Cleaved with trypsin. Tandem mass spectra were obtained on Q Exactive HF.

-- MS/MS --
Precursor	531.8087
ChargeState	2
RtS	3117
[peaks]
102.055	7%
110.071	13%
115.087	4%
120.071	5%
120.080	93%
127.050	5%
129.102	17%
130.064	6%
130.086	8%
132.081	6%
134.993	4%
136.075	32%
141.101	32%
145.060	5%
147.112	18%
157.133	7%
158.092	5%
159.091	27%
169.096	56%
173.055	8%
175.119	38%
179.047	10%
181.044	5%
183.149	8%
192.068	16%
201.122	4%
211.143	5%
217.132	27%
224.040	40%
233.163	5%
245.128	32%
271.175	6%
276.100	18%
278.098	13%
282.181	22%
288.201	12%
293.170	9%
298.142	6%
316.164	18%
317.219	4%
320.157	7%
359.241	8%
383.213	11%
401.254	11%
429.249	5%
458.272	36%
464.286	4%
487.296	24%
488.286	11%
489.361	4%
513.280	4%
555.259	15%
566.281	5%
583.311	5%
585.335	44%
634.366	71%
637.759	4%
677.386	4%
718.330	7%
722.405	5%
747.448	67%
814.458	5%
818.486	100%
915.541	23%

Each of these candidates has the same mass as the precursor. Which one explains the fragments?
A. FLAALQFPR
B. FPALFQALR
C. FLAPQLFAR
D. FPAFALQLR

The answer is B. Match counts for b and y ions: 3 for A, 12 for B, 5 for C and 8 for D.

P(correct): 99%
Ions assigned:
120.08: imm F
141.10: internal PA-CO
158.09: y1-NH3
169.10: internal PA
175.12: y1
217.13: a2
245.13: b2
271.18: y2-NH3
282.18: internal PAL
288.20: y2
316.16: b3
359.24: y3
401.25: a4
429.25: b4
458.27: y8^2
487.30: y4
634.37: y5
747.45: y6
818.49: y7
915.54: y8